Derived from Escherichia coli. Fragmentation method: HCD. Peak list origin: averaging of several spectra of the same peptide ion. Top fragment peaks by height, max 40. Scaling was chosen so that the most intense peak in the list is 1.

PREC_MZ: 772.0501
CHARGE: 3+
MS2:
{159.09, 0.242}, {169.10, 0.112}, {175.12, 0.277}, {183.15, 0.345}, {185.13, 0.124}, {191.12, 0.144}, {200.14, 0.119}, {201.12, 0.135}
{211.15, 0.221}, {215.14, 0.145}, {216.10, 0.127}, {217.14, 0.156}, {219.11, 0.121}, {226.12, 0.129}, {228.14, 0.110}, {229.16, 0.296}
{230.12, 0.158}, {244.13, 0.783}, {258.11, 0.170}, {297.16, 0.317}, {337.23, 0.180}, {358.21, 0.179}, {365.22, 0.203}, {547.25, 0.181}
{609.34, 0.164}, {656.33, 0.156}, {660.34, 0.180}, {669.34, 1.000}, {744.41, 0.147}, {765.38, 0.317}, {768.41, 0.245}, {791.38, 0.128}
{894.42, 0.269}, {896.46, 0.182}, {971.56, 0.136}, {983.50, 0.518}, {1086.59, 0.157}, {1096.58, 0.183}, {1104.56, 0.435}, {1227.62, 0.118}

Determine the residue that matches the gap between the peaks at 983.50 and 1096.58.
Gap of 113.08 observed, consistent with residue mass 113.08 for leucine or isoleucine (L/I).

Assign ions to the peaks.
- y1 +R, 175.12
- y5, 669.34
- y6 +V, 768.41
- y7 +Q, 896.46
- y8 +S, 983.50
- y9 +L, 1096.58
- y10 +M, 1227.62
- y17^3+, 656.33
- b2 +AF, 219.11
- b5 +EQA, 547.25
- b6 +I, 660.34
- b7 +M, 791.38
- a2, 191.12
- int. PA, 169.10
- int. AI, 185.13
- int. QV-CO, 200.14
- int. LS, 201.12
- int. SQ, 216.10
- int. QV, 228.14
- int. EQ-CO, 230.12
- int. EQ, 258.11
- int. PAQ, 297.16

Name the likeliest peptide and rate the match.
AFEQAIMPAQMLSQVPYFSR
Chance of being right: 99%
Other candidates: none found